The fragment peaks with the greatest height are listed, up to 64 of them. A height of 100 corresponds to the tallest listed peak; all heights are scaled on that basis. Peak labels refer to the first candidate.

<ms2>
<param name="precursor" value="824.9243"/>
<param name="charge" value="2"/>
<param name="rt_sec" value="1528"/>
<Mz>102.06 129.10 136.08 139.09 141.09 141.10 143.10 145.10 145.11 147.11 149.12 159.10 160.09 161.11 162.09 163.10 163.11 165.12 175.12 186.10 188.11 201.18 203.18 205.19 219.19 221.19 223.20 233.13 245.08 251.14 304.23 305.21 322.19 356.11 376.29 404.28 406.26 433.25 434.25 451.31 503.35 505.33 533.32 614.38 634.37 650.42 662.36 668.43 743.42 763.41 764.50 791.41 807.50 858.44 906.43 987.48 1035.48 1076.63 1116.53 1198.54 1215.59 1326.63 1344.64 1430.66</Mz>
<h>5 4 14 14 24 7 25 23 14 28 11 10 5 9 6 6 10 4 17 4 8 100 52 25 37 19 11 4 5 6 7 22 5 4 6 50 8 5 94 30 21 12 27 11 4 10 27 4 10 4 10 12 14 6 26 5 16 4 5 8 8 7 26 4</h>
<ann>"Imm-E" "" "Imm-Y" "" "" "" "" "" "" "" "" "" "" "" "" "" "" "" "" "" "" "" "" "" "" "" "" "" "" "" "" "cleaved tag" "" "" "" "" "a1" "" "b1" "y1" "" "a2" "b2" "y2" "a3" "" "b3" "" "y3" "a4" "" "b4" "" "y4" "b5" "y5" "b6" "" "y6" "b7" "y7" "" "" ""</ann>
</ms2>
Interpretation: (itraq8)-EVEEDEYK(itraq8) - 0.99
Chemical formula: C58[13C]14H113N15[15N]2O26
Theoretical neutral mass: 1647.8453 Da
Precursor error: -6.8 ppm
Matched intensity: 35%
Backbone bonds with an ion: 7 of 7
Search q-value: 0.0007
From protein: Endoplasmin (HSP90B1, P14625)
Location: 349-356
Neutral mass: 1647.834 Da

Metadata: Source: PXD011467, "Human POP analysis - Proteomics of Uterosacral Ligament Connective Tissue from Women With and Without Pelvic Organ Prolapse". Taxonomy: Homo sapiens. The sample: material: uterosacral ligament connective tissue. The protease here was trypsin. Mass spectrometer: Q Exactive.